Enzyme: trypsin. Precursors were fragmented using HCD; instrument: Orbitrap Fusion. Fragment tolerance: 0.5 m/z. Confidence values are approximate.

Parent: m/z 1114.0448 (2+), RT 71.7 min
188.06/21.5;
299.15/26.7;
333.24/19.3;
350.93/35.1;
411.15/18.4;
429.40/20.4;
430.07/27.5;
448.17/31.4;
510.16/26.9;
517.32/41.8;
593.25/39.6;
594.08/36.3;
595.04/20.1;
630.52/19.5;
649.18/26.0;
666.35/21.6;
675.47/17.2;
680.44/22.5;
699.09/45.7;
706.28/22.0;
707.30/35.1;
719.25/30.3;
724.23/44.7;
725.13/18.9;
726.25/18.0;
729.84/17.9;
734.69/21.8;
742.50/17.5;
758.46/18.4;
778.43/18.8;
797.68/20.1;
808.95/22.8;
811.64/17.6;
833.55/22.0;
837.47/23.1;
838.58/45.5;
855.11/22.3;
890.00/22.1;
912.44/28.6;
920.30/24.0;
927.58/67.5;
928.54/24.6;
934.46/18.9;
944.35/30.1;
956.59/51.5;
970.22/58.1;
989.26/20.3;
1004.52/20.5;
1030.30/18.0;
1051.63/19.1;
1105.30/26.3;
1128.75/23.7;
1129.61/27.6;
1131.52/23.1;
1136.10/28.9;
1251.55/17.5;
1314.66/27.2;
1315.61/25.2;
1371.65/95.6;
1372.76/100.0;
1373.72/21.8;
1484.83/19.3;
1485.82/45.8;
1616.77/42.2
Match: MTNTYMLGGESDPAEIIASVK - 90%
Modifications: none | Calculated monoisotopic mass: 2226.0548 Da | Error: +9.1 ppm | Intensity explained: 34% | Bonds covered: 10 of 20 | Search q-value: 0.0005 | Order not shown by the fragments: M1-T4, G9-E10, S11-D12, P13-E15, I17-A18, S19-K21
Peak labels: 1372.76: y14 | 927.58: y9 | 1485.82: y15 | 724.23: b6-H2O | 1616.77: y16 | 517.32: y5 | 593.25: b5-H2O | 448.17: b4 | 912.44: b8 | 1129.61: y11 | 1105.30: prec-H2O^2 | 928.54: y9+i | 837.47: b7-H2O | 808.95: y16^2 | 1373.72: y14+i | 630.52: y6 | 333.24: y3 | 725.13: b6-H2O+i